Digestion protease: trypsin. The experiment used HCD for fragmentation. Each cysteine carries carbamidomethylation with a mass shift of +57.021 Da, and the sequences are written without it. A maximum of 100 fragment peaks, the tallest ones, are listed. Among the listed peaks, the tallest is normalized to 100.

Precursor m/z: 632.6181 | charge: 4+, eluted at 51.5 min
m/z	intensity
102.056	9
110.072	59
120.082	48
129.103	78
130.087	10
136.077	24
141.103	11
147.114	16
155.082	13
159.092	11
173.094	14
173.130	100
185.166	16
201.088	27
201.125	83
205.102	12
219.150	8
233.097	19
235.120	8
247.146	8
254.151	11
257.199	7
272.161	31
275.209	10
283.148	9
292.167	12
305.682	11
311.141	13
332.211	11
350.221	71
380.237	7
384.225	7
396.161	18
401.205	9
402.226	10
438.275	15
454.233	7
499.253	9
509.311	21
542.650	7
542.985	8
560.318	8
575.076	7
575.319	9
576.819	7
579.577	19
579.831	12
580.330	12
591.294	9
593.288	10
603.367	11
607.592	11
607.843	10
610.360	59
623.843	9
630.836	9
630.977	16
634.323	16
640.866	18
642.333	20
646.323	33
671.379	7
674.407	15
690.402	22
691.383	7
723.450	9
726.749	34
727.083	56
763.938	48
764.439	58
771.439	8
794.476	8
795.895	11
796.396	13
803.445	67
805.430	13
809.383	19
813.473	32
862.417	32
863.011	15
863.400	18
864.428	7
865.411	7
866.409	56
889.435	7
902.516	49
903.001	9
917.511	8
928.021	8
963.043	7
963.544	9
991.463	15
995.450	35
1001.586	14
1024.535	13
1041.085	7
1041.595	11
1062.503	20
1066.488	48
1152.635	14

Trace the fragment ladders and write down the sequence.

Precursor m/z 632.6181 at 4+ works out to 2526.443 Da neutral mass.

Here is the y series, read from the C-terminus and starting from water plus a proton (19.018):
y1 147.114: +128.096 = K
y2 275.209: +128.095 = K
y3 438.275: +163.066 = Y
y4 509.311: +71.036 = A
y5 610.360: +101.049 = T
y6 723.450: +113.090 = L/I
y7 794.476: +71.026 = A
y9 1024.535: +230.059 = a gap consistent with D + D
y10 1152.635: +128.100 = K
From the last y ion to the whole peptide (MH+): 1374.82 = a gap that this step does not resolve

From a start of one proton (1.007), the b ions read from the N-terminal end:
b 350.221: +349.214 = a gap that this step does not resolve
b 603.367: +253.146 = tentatively P + R, order unknown
b 674.407: +71.040 = A
b 803.445: +129.038 = E
b 902.516: +99.071 = V
b 1001.586: +99.070 = V

The complement of y 1152.635 lies 374.24 from b 1001.586: a gap that this step does not resolve

The steps fix <gap 349.214><gap 253.146>AEVV<gap 374.24>K<gap 230.059>ALTAYKK, where a mass stands for residues that they leave open. I and L are not distinguished.

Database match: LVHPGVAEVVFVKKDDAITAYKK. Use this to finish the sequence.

The gap of 349.214 is LVH, calculated 349.211.
The gap of 253.146 is PGV, calculated 253.143.
The gap of 374.24 is FVK, calculated 374.232.
The gap of 230.059 is DD, calculated 230.054.
Peptide mass: 2526.421 Da (calculated).

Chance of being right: 0.99
Explained peaks:
ion	m/z
y1	147.114
y2	275.209
y3	438.275
y4	509.311
y5	610.360
y5^2+	305.682
y6	723.450
y7	794.476
y9	1024.535
y10	1152.635
y10^2+	576.819
y11^2+	640.866
y12^2+	690.402
y13^2+	763.938
y14^2+	813.473
y14^3+	542.650
y15^2+	863.011
y17^2+	963.043
y19^2+	1041.085
y20^3+	726.749
y21^4+	579.577
b3	350.221
b6	603.367
b7	674.407
b8	803.445
b8^2+	402.226
b9	902.516
b10	1001.586
b17^2+	903.001
y1-H2O	129.103
y1-NH3	130.087
y2-H2O	257.199
b3-H2O	332.211
a2	185.166
internal-PGV	254.151
internal-DAIT	401.205
internal-PGVAE	454.233
E immonium	102.056
H immonium	110.072
F immonium	120.082
Y immonium	136.077
y14^3+ isotope	542.985
y21^4+ isotope	579.831
y20^3+ isotope	727.083
y13^2+ isotope	764.439
y17^2+ isotope	963.544
y19^2+ isotope	1041.595